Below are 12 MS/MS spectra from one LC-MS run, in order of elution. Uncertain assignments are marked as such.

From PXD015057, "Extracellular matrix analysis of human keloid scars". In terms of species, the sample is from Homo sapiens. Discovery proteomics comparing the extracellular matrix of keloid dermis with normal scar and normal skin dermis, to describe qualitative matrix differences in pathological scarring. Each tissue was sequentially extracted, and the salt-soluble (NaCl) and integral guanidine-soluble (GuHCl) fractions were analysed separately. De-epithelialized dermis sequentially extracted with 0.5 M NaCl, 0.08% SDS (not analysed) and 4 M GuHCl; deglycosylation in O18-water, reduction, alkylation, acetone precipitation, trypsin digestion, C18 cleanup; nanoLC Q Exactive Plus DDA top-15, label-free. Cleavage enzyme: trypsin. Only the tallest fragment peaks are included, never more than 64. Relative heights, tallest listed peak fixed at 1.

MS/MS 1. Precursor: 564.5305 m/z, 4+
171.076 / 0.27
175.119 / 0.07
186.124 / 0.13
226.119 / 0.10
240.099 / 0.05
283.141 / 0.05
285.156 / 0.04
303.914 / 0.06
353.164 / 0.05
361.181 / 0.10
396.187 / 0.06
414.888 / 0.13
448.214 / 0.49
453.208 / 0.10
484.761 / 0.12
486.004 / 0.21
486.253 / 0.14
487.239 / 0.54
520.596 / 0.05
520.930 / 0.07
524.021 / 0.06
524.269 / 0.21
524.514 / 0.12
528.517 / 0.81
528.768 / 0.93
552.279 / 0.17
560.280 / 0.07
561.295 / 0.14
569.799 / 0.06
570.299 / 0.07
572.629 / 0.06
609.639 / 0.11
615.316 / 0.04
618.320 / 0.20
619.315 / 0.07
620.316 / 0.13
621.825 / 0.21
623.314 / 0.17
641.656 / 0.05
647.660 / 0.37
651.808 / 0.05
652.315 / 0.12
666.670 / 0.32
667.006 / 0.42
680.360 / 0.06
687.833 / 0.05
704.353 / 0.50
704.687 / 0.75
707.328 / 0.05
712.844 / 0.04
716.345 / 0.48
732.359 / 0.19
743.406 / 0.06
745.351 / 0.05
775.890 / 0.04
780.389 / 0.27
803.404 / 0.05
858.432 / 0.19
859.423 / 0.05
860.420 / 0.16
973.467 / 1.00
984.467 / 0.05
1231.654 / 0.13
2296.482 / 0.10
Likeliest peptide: GSP(ox)GPQGVKGESGKP(ox)GANGLSGER
Certainty: 0.70
Ions assigned:
ion	m/z
P(ox)G internal	171.076
y1	175.119
KG internal	186.124
PQ internal	226.119
b3-H2O	240.099
GPQ internal	283.141
QGV internal	285.156
y3	361.181
P(ox)GPQ internal	396.187
y4	448.214
P(ox)GPQG internal	453.208
y10²⁺	487.239
y16³⁺	520.596
y16³⁺ 13C	520.930
y22⁴⁺	528.517
y22⁴⁺ 13C	528.768
P(ox)GPQGV internal	552.279
precursor-NH3⁴⁺	560.280
y5	561.295
y18³⁺	572.629
y19³⁺	615.316
y6	618.320
y13²⁺	623.314
y20³⁺	647.660
y21³⁺	666.670
y21³⁺ 13C	667.006
y14²⁺	687.833
y22³⁺	704.353
y22³⁺ 13C	704.687
y15-H2O²⁺	707.328
y15²⁺	716.345
y7	732.359
y16²⁺	780.389
y8	803.404
y18²⁺	858.432
y9	860.420
y10	973.467

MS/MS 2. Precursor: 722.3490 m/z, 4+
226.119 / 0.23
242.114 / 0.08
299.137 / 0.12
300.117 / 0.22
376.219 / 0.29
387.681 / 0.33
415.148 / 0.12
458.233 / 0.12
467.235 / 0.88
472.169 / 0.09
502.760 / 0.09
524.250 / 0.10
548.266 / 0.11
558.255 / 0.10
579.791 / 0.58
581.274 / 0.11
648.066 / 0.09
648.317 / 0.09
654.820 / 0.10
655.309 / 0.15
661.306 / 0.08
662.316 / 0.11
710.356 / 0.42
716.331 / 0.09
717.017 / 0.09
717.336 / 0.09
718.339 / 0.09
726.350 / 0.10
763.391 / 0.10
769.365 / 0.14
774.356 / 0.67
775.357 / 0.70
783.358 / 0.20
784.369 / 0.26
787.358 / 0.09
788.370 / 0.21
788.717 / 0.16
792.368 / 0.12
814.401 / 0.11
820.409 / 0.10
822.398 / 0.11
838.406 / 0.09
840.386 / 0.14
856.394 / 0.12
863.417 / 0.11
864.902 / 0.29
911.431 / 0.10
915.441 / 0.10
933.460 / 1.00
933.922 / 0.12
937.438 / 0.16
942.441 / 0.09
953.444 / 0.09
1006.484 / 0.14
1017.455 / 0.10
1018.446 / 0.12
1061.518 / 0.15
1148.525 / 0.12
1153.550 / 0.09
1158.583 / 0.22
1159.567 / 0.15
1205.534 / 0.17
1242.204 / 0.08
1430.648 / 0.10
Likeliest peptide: GPSGPQGPGGPP(ox)GPKGNSGEPGAP(ox)GSKGDTGAK
Certainty: 0.30
Ions assigned:
ion	m/z
PQ internal	226.119
b3	242.114
b4	299.137
y4	376.219
y10-H2O²⁺	458.233
y10²⁺	467.235
y11²⁺	502.760
b6	524.250
y6	548.266
P(ox)GSKGD internal	558.255
y13²⁺	579.791
b7	581.274
b8-NH3	661.306
b16-H2O²⁺	662.316
y16²⁺	716.331
b9-H2O	717.336
y8	763.391
y26³⁺	769.365
b10-H2O	774.356
y27³⁺	788.370
b10	792.368
y9	820.409
b20-NH3²⁺	856.394
y29³⁺	863.417
b20²⁺	864.902
y31³⁺	911.431
y10-H2O	915.441
y10	933.460
y12	1061.518
y26²⁺	1153.550
y13	1158.583

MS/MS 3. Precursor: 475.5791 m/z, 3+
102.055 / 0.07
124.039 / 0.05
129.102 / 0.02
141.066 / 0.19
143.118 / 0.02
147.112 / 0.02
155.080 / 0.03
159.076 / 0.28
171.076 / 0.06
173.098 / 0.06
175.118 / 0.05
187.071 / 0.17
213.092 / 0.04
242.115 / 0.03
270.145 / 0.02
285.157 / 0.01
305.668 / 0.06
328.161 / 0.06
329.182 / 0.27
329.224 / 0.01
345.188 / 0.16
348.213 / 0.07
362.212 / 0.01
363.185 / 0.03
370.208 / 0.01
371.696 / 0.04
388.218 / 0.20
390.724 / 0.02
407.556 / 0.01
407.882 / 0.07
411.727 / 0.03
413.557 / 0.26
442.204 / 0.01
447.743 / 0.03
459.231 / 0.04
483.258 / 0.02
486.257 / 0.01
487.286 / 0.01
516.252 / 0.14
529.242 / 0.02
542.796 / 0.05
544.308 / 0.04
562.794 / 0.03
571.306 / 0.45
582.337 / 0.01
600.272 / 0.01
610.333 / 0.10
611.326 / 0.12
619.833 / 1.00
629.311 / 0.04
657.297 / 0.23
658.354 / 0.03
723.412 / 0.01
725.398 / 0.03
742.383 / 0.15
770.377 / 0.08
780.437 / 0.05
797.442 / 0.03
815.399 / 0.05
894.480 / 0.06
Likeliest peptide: GEPGLRGEIGNP(ox)GR
Certainty: 0.75
Ions assigned:
ion	m/z
immonium E	102.055
PG internal	155.080
a2	159.076
P(ox)G internal	171.076
y3²⁺	173.098
y1	175.118
b2	187.071
IGN internal	285.157
b6²⁺	305.668
y3-NH3	328.161
y3	345.188
y12³⁺	413.557
y4-NH3	442.204
y4	459.231
y9²⁺	486.257
y5	516.252
y10²⁺	542.796
y11-NH3²⁺	562.794
y11²⁺	571.306
a6	582.337
b6	610.333
y12-NH3²⁺	611.326
y12²⁺	619.833
y8	815.399

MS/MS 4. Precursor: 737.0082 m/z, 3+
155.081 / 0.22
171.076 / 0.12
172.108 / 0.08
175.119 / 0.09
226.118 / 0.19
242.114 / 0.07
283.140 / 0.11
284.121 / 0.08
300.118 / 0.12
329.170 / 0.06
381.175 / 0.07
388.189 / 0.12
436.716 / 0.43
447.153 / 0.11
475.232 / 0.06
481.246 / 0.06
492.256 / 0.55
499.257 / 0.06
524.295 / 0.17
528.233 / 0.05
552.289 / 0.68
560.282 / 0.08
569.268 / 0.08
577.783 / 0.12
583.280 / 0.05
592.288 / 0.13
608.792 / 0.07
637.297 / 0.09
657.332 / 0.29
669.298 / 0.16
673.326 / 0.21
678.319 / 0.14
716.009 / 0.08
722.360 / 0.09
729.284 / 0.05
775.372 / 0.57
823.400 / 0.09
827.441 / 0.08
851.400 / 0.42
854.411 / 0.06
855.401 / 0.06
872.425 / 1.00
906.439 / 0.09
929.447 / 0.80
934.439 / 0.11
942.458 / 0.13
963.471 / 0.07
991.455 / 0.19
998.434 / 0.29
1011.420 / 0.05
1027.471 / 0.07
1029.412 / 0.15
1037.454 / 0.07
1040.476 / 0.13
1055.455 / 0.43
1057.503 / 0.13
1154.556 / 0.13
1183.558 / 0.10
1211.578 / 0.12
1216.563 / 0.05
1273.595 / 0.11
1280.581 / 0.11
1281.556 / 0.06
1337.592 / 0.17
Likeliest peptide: RGPP(ox)GAP(ox)GEM(ox)GPQGPPGEP(ox)GFR
Certainty: 0.70
Ions assigned:
ion	m/z
GP internal	155.081
P(ox)G internal	171.076
y1	175.119
PQ internal	226.118
P(ox)GA internal	242.114
GPQ internal	283.140
PGE internal	284.121
P(ox)GE internal	300.118
PPGE internal	381.175
y7²⁺	388.189
y8²⁺	436.716
P(ox)GEM(ox) internal	447.153
y4-NH3	475.232
b5	481.246
y4	492.256
a6	524.295
b11²⁺	528.233
b6	552.289
y11-NH3²⁺	569.268
y11²⁺	577.783
b14²⁺	669.298
y6	678.319
b8	722.360
y7	775.372
a9	823.400
b9	851.400
y8-H2O	854.411
y8-NH3	855.401
y8	872.425
y9	929.447
b10-CH4SO	934.439
b11-CH4SO	991.455
b10	998.434
b11-H2O	1037.454
y10-NH3	1040.476
b11	1055.455
y10	1057.503
y11	1154.556
y12	1211.578
b13-CH4SO	1216.563
b14-CH4SO	1273.595
b14	1337.592

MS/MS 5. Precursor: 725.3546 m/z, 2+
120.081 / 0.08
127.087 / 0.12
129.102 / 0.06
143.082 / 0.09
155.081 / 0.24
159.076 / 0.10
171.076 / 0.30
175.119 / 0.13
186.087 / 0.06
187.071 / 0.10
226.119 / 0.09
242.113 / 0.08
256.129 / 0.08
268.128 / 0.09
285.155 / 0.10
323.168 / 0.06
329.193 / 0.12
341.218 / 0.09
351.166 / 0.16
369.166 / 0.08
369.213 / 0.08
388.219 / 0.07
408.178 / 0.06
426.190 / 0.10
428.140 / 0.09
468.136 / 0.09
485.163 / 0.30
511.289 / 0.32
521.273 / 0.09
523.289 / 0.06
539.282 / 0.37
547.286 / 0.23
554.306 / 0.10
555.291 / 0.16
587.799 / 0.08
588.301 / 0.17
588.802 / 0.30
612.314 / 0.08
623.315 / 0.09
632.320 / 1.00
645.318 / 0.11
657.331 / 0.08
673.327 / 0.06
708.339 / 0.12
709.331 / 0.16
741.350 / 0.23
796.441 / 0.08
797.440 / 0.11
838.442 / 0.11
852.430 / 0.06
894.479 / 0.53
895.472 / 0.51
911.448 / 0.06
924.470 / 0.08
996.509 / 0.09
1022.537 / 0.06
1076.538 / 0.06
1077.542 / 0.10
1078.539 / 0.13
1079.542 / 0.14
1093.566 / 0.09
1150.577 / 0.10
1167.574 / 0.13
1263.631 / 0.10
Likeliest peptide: GEP(ox)GPTGLP(ox)GPPGER
Certainty: 0.75
Ions assigned:
ion	m/z
a2	159.076
y1	175.119
b2	187.071
GPT internal	256.129
P(ox)GP internal	268.128
PTGL internal	369.213
P(ox)GPTGL internal	539.282
y11²⁺	547.286
y5	555.291
y6	612.314
y13-H2O²⁺	623.315
y13²⁺	632.320
y7-NH3	708.339
y8	838.442
y9	895.472
y10	996.509
y11-NH3	1076.538
y11	1093.566
y12	1150.577
y13	1263.631

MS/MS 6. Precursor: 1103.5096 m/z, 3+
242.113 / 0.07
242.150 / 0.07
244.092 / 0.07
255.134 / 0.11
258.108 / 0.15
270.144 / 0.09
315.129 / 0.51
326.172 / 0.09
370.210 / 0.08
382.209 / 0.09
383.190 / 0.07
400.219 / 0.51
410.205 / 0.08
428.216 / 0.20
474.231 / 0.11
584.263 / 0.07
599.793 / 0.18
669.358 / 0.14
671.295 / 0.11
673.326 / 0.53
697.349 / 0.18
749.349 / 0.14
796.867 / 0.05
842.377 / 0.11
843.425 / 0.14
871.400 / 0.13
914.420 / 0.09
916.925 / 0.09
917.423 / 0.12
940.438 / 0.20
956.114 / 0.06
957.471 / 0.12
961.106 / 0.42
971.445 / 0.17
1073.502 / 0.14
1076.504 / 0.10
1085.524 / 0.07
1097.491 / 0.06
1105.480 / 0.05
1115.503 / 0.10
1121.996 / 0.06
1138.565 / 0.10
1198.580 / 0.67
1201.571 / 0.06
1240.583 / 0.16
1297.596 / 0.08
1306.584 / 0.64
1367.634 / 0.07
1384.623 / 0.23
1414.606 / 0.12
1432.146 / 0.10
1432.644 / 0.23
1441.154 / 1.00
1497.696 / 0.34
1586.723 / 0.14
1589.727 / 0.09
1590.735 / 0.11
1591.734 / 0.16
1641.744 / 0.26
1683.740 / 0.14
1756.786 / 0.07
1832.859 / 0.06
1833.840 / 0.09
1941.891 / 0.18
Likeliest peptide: GEAGIP(ox)GVP(ox)GAKGEDGKDGSP(ox)GEP(ox)GANGLP(ox)GAAGER
Certainty: 0.40
Ions assigned:
ion	m/z
P(ox)GA internal	242.113
AGI internal	242.150
b3	258.108
P(ox)GV internal	270.144
b4	315.129
P(ox)GAK internal	370.210
P(ox)GVP(ox) internal	383.190
a5	400.219
b5-H2O	410.205
b5	428.216
y13²⁺	599.793
a8	669.358
y7	673.326
b8	697.349
y16²⁺	749.349
y9	843.425
y10-NH3	940.438
y10	957.471
y21²⁺	971.445
y12	1085.524
precursor-H2O³⁺	1097.491
y24²⁺	1121.996
y13	1198.580
y28-H2O²⁺	1297.596
y28²⁺	1306.584
b15	1367.634
y15	1384.623
y31-H2O²⁺	1432.146
y31-NH3²⁺	1432.644
y31²⁺	1441.154
y16	1497.696
y18	1641.744
y19	1756.786
y21	1941.891

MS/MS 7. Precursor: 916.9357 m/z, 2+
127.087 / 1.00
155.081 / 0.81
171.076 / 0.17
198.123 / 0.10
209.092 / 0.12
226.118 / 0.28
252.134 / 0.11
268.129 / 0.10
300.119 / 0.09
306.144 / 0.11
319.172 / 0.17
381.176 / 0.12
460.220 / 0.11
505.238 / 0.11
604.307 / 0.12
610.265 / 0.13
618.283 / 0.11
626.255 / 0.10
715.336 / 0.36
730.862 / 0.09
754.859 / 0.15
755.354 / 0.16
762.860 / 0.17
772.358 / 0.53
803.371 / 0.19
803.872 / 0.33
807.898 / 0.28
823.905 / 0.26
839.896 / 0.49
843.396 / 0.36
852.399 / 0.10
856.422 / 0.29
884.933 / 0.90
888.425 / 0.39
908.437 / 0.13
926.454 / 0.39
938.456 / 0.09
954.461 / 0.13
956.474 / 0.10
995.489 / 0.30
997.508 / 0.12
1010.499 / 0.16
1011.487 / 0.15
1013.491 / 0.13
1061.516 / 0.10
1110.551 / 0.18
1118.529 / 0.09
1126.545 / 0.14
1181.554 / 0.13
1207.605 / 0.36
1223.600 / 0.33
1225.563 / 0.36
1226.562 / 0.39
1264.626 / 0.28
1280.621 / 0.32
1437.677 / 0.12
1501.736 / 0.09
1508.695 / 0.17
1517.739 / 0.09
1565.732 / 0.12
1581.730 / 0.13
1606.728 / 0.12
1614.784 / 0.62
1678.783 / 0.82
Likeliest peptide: GPP(ox)GP(ox)MGPPGLAGPP(ox)GESGR
Certainty: 0.30
Other contenders: GPP(ox)GPM(ox)GPPGLAGPP(ox)GESGR (confidence 0.25); GPP(ox)GPMGPP(ox)GLAGPP(ox)GESGR (confidence 0.15)
Ions assigned under the best match:
ion	m/z
a2	127.087
b2	155.081
P(ox)G internal	171.076
AGP internal	226.118
GPP internal	252.134
b3	268.129
P(ox)GE internal	300.119
y3	319.172
PP(ox)GP(ox) internal	381.176
y5	505.238
y13²⁺	604.307
y6	618.283
b7	626.255
y7	715.336
y16²⁺	754.859
y16²⁺ 13C	755.354
y8	772.358
y18²⁺	839.896
y9	843.396
y19²⁺	888.425
y10	956.474
y11-H2O	995.489
y11	1013.491
b12	1061.516
y12	1110.551
b13	1118.529
y13	1207.605
y14	1264.626
y17	1565.732
y18	1678.783

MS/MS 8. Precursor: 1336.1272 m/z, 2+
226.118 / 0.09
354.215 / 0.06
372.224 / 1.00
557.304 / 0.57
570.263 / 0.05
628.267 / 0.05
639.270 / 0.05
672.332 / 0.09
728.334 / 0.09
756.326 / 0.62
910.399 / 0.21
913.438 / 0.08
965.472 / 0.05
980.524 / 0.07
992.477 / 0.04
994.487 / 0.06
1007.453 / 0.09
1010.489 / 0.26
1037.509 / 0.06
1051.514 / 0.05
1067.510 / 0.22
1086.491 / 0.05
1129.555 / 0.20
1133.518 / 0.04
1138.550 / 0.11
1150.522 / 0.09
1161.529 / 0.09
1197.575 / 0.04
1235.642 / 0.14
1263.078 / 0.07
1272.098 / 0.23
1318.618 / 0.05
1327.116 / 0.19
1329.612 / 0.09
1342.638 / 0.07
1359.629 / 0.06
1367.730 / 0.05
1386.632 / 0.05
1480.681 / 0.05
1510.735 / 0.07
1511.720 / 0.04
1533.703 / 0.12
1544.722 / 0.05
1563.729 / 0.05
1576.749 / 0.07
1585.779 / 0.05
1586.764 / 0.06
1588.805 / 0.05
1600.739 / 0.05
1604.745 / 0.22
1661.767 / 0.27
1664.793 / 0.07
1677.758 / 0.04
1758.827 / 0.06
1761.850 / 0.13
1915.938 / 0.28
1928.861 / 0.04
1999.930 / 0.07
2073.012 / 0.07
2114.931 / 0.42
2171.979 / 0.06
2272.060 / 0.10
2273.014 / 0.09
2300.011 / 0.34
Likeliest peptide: GAP(ox)GDRGEPGPPGPAGFAGPP(ox)GADGQPGAK
Certainty: 0.65
Ions assigned:
ion	m/z
QP internal	226.118
y4-H2O	354.215
y4	372.224
y6	557.304
b6	570.263
P(ox)GDRGE internal	628.267
y7	672.332
a8	728.334
b8	756.326
b10	910.399
y10	913.438
y11-H2O	992.477
b11	1007.453
y11	1010.489
y24²⁺	1051.514
y12	1067.510
b25²⁺	1086.491
y25²⁺	1129.555
y13	1138.550
b26²⁺	1150.522
b13	1161.529
b29²⁺	1263.078
y28²⁺	1272.098
precursor-H2O²⁺	1327.116
b15	1329.612
y15	1342.638
b16	1386.632
y17	1510.735
b17	1533.703
a18	1576.749
b18	1604.745
b19	1661.767
y19	1664.793
b20	1758.827
y20	1761.850
y22	1915.938
b22	1928.861
b23	1999.930
b24	2114.931
b25	2171.979
b26	2300.011

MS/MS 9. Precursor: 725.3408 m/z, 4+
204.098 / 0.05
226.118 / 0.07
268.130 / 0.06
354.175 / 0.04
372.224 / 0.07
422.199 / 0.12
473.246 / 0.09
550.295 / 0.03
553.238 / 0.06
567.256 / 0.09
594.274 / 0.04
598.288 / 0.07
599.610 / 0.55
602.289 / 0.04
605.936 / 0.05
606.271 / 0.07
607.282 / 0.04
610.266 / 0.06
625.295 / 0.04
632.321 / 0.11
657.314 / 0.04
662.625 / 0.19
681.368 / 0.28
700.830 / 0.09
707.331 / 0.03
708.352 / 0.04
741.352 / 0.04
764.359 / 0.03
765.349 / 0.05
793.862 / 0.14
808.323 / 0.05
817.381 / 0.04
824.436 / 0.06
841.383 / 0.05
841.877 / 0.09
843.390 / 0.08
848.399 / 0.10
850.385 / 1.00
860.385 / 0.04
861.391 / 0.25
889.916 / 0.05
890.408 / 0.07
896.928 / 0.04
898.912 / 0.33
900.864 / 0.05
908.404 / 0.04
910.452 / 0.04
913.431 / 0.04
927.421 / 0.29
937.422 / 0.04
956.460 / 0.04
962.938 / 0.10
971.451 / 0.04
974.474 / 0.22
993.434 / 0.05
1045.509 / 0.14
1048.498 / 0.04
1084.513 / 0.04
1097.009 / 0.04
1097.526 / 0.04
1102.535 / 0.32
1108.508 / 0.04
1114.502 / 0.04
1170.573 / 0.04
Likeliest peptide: GPP(ox)GPMGPPGLAGPP(ox)GESGREGAP(ox)GAEGSPGR
Certainty: 0.40
Other contenders: GPPGPMGPP(ox)GLAGPP(ox)GESGREGAP(ox)GAEGSPGR (confidence 0.20); GPPGPM(ox)GPPGLAGPP(ox)GESGREGAP(ox)GAEGSPGR (confidence 0.10)
Ions assigned under the best match:
ion	m/z
AGP internal	226.118
b3	268.130
b5	422.199
y5	473.246
b6	553.238
y18³⁺	567.256
y19³⁺	599.610
y6	602.289
b7	610.266
y14²⁺	657.314
y15²⁺	700.830
y16²⁺	765.349
y17²⁺	793.862
y18-H2O²⁺	841.383
y18-NH3²⁺	841.877
y9	843.390
y18²⁺	850.385
b10	861.391
y19-H2O²⁺	889.916
y19-NH3²⁺	890.408
y19²⁺	898.912
y20²⁺	927.421
b11-H2O	956.460
y21²⁺	962.938
y11	971.451
b11	974.474
b12	1045.509
b13-H2O	1084.513
b13	1102.535

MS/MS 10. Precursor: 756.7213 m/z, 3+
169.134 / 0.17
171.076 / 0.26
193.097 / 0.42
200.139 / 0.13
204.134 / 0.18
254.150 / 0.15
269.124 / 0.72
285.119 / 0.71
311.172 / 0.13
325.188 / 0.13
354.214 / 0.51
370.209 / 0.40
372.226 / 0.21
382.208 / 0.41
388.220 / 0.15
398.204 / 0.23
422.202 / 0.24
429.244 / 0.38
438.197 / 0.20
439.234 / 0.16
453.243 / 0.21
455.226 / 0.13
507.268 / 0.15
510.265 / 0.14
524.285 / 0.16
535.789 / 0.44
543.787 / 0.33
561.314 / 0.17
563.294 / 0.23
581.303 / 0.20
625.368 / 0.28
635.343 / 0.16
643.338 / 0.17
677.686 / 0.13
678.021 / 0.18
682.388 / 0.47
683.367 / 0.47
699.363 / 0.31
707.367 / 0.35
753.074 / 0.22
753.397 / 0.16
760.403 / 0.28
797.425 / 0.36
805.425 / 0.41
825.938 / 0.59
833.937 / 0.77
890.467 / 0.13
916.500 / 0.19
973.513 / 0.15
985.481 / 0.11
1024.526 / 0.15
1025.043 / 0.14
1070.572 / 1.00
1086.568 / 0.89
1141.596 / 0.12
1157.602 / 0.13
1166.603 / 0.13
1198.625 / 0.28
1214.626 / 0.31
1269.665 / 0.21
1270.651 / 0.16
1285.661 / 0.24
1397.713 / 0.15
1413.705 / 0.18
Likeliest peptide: GYPGNIGPVGAAGAP(ox)GPHGPVGPAGK
Certainty: 0.45
Other contenders: GYP(ox)GNIGPVGAAGAPGPHGPVGPAGK (confidence 0.25)
Ions assigned under the best match:
ion	m/z
a2	193.097
y2	204.134
GPV internal	254.150
PGN internal	269.124
GPVG internal	311.172
PVGA internal	325.188
y4-H2O	354.214
y4	372.226
PGNI internal	382.208
y5	429.244
PVGAAG internal	453.243
y12²⁺	543.787
y7	625.368
y15²⁺	643.338
y8	682.388
y17²⁺	707.367
y19²⁺	805.425
y20²⁺	833.937
y21²⁺	890.467
y10	916.500
y11	973.513
y24²⁺	1024.526
y12	1086.568
y13	1157.602
y14	1214.626
y15	1285.661

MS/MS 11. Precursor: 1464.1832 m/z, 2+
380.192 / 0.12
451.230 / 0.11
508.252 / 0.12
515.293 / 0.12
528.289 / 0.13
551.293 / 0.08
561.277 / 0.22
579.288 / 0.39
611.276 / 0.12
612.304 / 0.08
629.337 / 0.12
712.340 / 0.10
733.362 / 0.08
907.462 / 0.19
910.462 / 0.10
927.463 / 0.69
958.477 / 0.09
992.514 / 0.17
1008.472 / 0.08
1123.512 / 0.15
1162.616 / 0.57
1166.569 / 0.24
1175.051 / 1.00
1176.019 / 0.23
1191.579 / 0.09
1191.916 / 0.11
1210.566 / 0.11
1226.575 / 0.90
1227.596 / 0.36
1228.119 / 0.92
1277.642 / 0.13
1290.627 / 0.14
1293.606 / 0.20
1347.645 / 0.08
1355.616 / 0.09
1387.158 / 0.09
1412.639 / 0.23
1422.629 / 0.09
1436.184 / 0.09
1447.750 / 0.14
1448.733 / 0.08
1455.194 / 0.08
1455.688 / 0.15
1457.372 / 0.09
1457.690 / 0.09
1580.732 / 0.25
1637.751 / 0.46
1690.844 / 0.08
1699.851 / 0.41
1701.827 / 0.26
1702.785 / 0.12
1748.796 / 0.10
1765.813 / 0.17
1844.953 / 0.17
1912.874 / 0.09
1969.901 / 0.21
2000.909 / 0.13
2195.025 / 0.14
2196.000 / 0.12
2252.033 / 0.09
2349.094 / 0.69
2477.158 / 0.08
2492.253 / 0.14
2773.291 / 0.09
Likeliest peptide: GPPGAAGAPGPQGFQGPAGEP(ox)GEP(ox)GQTGPAGAR
Certainty: 0.70
Ions assigned:
ion	m/z
b5	380.192
b6	451.230
b7	508.252
y6	528.289
a8	551.293
b8-H2O	561.277
b8	579.288
y7-NH3	612.304
y7	629.337
b10	733.362
y10	927.463
b12	958.477
y25²⁺	1175.051
y26²⁺	1210.566
y13	1226.575
b15	1290.627
b16	1347.645
y14	1355.616
y31²⁺	1387.158
y15	1412.639
precursor-H2O²⁺	1455.194
precursor-NH3²⁺	1455.688
y17	1580.732
y18	1637.751
y19-NH3	1748.796
y19	1765.813
y20	1912.874
y21	1969.901
b23	2000.909
y23	2195.025
y24	2252.033
y25	2349.094
y27	2477.158
y31	2773.291

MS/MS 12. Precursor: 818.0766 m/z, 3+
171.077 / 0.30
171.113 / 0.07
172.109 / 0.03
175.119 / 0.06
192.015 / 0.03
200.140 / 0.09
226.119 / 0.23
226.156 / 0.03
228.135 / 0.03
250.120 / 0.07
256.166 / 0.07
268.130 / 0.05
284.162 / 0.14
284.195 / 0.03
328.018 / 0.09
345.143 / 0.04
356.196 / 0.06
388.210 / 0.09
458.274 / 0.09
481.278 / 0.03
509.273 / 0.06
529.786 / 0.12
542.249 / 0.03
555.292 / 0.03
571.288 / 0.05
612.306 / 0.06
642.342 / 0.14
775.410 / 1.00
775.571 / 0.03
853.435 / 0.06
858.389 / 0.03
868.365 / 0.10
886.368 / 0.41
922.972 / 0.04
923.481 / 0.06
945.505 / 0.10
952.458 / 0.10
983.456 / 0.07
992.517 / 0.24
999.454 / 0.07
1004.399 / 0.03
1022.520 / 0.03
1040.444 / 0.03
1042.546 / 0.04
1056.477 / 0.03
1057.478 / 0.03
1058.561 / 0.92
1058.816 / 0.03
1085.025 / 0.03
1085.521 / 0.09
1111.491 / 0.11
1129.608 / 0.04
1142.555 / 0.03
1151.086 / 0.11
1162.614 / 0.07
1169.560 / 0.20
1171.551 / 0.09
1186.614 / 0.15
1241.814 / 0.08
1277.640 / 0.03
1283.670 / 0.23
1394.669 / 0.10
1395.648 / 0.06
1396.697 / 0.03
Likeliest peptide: IGLP(ox)GGKGDDGWPGAP(ox)GLP(ox)GFP(ox)GLR
Certainty: 0.35
Ions assigned:
ion	m/z
P(ox)G internal	171.077
b2	171.113
y1	175.119
PGA internal	226.119
GLP(ox) internal	284.162
b3	284.195
P(ox)GGK internal	356.196
y7²⁺	388.210
y4	458.274
PGAP(ox)GL internal	509.273
y10²⁺	529.786
y13²⁺	642.342
y7	775.410
y9	945.505
y10	1058.561
y22²⁺	1085.025
y11	1129.608
b12	1169.560
y12	1186.614
y13	1283.670
b15	1394.669